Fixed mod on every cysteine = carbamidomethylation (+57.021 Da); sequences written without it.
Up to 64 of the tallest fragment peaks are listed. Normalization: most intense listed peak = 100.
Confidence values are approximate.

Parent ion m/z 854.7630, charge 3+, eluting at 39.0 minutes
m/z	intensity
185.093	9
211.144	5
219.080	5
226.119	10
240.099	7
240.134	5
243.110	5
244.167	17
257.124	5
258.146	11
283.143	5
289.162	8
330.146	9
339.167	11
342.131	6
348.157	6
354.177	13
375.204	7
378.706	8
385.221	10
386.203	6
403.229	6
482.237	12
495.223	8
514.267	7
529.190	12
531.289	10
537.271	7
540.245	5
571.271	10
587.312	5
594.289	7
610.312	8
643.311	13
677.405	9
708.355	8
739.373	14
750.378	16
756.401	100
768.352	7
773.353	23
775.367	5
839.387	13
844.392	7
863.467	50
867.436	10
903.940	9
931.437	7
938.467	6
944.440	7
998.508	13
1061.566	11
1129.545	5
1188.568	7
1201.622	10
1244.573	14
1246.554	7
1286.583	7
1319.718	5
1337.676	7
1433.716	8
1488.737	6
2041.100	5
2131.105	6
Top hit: LPIGPAQGEPTGTVDMNQPQQQQK
Estimated probability: 90%
Modified residues: none | Monoisotopic mass: 2561.2544 Da | Share of listed intensity explained: 53% | Bond coverage: 10 of 23 | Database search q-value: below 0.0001 | Residues the ladder does not order: L1-P2, I3-Q7, G8-E9, P10-T11, G12-V14, N17-Q18, P19-Q20, Q22-K24
Fragment matches: 403.229 is y3+, 531.289 is y4+, 756.401 is y6+, 378.706 is y6++, 998.508 is y8+, 1129.545 is y9+, 1244.573 is y10+, 211.144 is b2+, 677.405 is b7+, 863.467 is b9+, 1061.566 is b11+, 1433.716 is b15+, 258.146 is y2-NH3+, 385.221 is y3-H2O+, 386.203 is y3-NH3+, 514.267 is y4-NH3+, 739.373 is y6-NH3+, 867.436 is y7-NH3+, 1201.622 is b13-H2O+, 226.119 is internal-QP, 243.110 is internal-NQ, 257.124 is internal-QQ, 354.177 is internal-QPQ, 482.237 is internal-QPQQ, 571.271 is internal-PTGTVD

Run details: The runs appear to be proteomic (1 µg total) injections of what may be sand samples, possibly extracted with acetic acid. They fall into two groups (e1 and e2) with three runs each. Cleavage enzyme: trypsin. Fragmented using HCD.